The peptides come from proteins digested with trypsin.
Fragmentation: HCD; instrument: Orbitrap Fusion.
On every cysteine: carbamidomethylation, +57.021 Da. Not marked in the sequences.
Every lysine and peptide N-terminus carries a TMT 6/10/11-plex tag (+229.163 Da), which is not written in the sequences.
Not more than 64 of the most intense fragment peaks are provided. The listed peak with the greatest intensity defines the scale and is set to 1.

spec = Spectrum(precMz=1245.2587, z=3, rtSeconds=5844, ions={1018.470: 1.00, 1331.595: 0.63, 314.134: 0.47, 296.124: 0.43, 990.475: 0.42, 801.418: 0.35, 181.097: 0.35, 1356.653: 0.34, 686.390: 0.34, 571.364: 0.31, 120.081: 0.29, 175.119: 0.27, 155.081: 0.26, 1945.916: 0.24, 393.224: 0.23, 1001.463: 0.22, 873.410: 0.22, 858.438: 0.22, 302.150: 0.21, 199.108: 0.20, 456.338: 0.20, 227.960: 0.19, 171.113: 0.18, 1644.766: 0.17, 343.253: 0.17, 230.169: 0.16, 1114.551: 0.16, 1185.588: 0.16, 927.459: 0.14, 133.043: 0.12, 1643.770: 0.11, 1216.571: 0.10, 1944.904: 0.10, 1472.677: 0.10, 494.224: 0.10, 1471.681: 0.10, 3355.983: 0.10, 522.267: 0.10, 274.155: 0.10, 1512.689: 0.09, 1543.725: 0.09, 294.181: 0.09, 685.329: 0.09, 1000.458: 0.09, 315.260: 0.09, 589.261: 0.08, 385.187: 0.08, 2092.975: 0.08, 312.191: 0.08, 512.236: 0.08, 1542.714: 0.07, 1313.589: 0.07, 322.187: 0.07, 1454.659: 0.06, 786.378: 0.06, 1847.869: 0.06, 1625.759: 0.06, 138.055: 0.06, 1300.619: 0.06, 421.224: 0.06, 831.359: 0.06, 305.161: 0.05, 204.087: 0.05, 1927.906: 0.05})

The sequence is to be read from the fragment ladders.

The precursor's neutral mass is 3732.754 Da, given m/z 1245.2587 and charge 3+.

y ladder as read from the C-terminus, with water plus a proton (19.018) as the base:
y1 175.119: +156.101 = R
y2 322.187: +147.068 = F
y3 393.224: +71.037 = A
y4 522.267: +129.043 = E
y5 685.329: +163.062 = Y
y6 786.378: +101.049 = T
y7 873.410: +87.032 = S
y8 1001.463: +128.053 = Q
y9 1114.551: +113.088 = L/I
y10 1185.588: +71.037 = A
y12 1356.653: +171.065 = tentatively G + N, order unknown
y13 1471.681: +115.028 = D
y14 1542.714: +71.033 = A
y15 1643.770: +101.056 = T
y17 1847.869: +204.099 = tentatively F + G, order unknown
y18 1944.904: +97.035 = P
Taking the last y ion from MH+ leaves 1788.86 = an open gap

b ladder (N-terminus first), start = proton (1.007):
b1 343.253: +342.246 = L/I with the terminal +229.16
b2 456.338: +113.085 = L/I
b3 571.364: +115.026 = D
b4 686.390: +115.026 = D
b5 801.418: +115.028 = D
b6 858.438: +57.020 = G
b7 1018.470: +160.032 = C(+57.02)
b9 1216.571: +198.101 = tentatively P + T, order unknown
b10 1331.595: +115.024 = D

The complement of y 1944.904 lies 458.27 from b 1331.595: an open gap

What the steps support is LLDDDGC<gap 198.101>D<gap 458.27>P<gap 204.099>TAD<gap 171.065>ALQSTYEAFR; they leave the rest open. L is written for L/I.

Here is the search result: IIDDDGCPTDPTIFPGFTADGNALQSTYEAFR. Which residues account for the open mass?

198.101 Da is PT, whose residues add up to 198.100.
458.27 Da is PTIF, whose residues add up to 458.253.
204.099 Da is GF, whose residues add up to 204.090.
171.065 Da is GN, whose residues add up to 171.064.
Total: 3732.746 Da calculated, 3732.754 Da from the precursor.

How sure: near certain, 99%
Marked peaks: 1018.470: b7, 1331.595: b10, 314.134: internal-PTD, 296.124: internal-PTD-H2O, 990.475: a7, 801.418: b5, 181.097: internal-PT-H2O, 1356.653: y12, 686.390: b4, 571.364: b3, 120.081: F immonium, 175.119: y1, 155.081: internal-PG, 1945.916: y18 13C, 393.224: y3, 1001.463: y8, 873.410: y7, 858.438: b6, 302.150: internal-FPG, 199.108: internal-PT, 456.338: b2, 171.113: internal-PT-CO, 1644.766: y15 13C, 343.253: b1, 230.169: whole tag, 1114.551: y9, 1185.588: y10, 133.043: C(cam) immonium, 1643.770: y15, 1216.571: b9, 1944.904: y18, 1472.677: y13 13C, 1471.681: y13, 522.267: y4, 1543.725: y14 13C, 294.181: internal-PTI-H2O, 685.329: y5, 1000.458: b7-H2O, 315.260: a1, 589.261: internal-PGFTAD, 312.191: internal-PTI, 512.236: internal-PTDPT, 1542.714: y14, 1313.589: b10-H2O, 322.187: y2, 1454.659: y13-NH3, 786.378: y6, 1847.869: y17, 1625.759: y15-H2O, 305.161: y2-NH3